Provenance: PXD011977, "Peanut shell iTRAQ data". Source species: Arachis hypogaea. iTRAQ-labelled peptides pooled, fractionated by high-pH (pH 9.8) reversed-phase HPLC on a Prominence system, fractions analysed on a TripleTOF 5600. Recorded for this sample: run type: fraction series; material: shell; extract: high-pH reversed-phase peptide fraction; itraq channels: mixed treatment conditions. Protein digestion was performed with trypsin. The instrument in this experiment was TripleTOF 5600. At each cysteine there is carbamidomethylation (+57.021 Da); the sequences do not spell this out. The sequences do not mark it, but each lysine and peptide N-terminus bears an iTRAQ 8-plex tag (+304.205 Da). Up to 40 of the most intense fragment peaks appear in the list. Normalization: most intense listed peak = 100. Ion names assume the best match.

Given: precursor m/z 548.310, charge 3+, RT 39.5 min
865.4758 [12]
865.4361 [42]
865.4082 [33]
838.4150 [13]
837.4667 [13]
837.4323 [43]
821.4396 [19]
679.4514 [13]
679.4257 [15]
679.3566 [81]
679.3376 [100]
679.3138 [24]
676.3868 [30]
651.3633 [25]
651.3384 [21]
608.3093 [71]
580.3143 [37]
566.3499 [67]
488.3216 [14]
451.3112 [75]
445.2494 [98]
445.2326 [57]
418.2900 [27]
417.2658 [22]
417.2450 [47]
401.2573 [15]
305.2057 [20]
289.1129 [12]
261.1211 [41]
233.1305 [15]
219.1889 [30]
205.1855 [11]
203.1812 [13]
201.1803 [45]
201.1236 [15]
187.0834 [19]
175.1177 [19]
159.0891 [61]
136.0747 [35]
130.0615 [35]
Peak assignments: 136.0747 -> immonium Y | 175.1177 -> y1+ | 418.2900 -> b1+ | 488.3216 -> y4+ | 676.3868 -> y6+
Likeliest peptide: LYTGNLGMISLR via the M+1 peak (doubtful, 20%); LICCILDK (doubtful, 10%)